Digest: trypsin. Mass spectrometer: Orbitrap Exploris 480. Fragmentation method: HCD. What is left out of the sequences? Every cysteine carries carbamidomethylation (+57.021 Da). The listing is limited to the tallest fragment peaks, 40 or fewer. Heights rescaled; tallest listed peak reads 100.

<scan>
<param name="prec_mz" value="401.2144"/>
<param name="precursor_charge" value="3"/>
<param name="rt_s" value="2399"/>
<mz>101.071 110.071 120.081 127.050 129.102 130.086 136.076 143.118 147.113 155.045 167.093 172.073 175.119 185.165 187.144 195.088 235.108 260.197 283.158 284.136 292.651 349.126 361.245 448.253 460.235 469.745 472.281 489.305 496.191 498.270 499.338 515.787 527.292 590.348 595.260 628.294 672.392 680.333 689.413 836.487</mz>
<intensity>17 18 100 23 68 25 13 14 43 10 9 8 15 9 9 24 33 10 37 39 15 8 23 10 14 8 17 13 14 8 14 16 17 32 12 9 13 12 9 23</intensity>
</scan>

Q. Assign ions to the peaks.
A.
ion	m/z
y(1)	147.11
y(2)	260.20
y(3)	361.25
y(4)	489.31
y(5)	590.35
y(6)	689.41
y(7)	836.49
y(9)^2	515.79
b(2)	172.07
y(1)-18	129.10
y(1)-17	130.09
y(4)-17	472.28
y(6)-17	672.39
b(2)-17	155.05
b(4)-17	349.13
b(5)-17	496.19
b(6)-17	595.26
internal GH-28	167.09
internal GH	195.09
Imm-Q	101.07
Imm-H	110.07
Imm-F	120.08

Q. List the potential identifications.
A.
* GNGHFVTQTLK (almost certain)

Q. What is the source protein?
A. TonB-dependent receptor (DWZ95_21080, A0A415MXN0, Bacteroides intestinalis), residues 803 to 813; number of other genes with the same peptide: 1.

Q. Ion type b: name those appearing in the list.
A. b2.

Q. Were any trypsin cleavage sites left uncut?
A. None were missed.

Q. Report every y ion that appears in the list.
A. y1, y2, y3, y4, y5, y6, y7 and y9.